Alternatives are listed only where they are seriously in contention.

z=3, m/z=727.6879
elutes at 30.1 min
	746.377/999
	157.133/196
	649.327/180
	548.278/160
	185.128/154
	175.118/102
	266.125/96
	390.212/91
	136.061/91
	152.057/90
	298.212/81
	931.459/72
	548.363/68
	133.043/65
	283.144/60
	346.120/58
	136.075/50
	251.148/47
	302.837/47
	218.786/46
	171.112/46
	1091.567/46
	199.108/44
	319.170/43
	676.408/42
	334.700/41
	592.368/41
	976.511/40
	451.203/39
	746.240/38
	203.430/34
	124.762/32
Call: ALILHQNADNC[+57.0215]GQPTGTAGSR (99%)
Monoisotopic mass: 2180.0393 Da
Intensity explained: 81%
Backbone bonds with an ion: 12 of 20
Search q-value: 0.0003
Source protein: Copper/zinc superoxide dismutase-like (PROFUN_07822, A0A2P6NL82)
Location: 378-398
Precursor neutral mass: 2180.042 Da
Order not shown by the fragments: A1-L2, L4-H5, N7-D9, N10-C11, G12-Q13, G16-T17, G19-S20
Fragment annotation: 133.04 imm(C(cam)), 157.13 a2, 171.11 int(PT-28), 175.12 y1, 185.13 b2, 199.11 int(PT), 251.15 int(LH), 266.13 y6-17^2+, 298.21 b3, 319.17 y3, 346.12 int(C[+57.0215]GQ), 390.21 y4, 451.20 int(HQNA), 548.28 y6, 548.36 b5, 649.33 y7, 676.41 b6, 746.38 y8, 931.46 y10, 976.51 b9

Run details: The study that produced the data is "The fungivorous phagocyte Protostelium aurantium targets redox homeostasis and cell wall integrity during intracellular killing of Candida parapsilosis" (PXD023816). Species in the dataset: Lodderomyces parapsilosis and Planoprotostelium fungivorum. Protease used: trypsin. Run on Q Exactive HF.